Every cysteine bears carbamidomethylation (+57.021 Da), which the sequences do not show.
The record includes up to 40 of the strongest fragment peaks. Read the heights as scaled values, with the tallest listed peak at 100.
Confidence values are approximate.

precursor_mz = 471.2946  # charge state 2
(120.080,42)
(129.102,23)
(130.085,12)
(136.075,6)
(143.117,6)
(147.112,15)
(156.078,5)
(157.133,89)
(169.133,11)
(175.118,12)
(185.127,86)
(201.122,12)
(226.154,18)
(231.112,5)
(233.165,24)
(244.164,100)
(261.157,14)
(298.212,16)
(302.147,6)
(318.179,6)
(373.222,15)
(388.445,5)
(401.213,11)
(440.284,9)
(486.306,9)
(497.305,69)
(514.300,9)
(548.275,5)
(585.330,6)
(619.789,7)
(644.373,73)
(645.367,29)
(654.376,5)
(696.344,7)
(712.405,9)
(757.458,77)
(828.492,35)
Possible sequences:
1. LALFGPVPK [near certain]
PTMs: none
Molecular formula: C47H76N10O10
Intensity explained: 82%
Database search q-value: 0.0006
Taxon: Caenorhabditis elegans
Neutral mass: 940.575 Da
Stretches of unproven order: P6-V7
Interpreted peaks:
120.080 → Imm-F
129.102 → y(1)-H2O
130.085 → y(1)-NH3
147.112 → y(1)
157.133 → a(2)
185.127 → b(2)
226.154 → y(2)-H2O
233.165 → internal-LF-CO
244.164 → y(2)
261.157 → internal-LF
298.212 → b(3)
302.147 → internal-FGP
318.179 → internal-LFG
401.213 → internal-FGPV
440.284 → y(4)
497.305 → y(5)
644.373 → y(6)
757.458 → y(7)
828.492 → y(8)

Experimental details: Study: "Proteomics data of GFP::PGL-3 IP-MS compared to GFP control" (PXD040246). Taxonomy: Caenorhabditis elegans. Sample details: material: embryos; treatment: heat stress (26 °C); extract: GFP-Trap immunoprecipitation. Digestion of the proteins employed trypsin. Mass spectrometer Orbitrap Exploris 480, fragmentation HCD.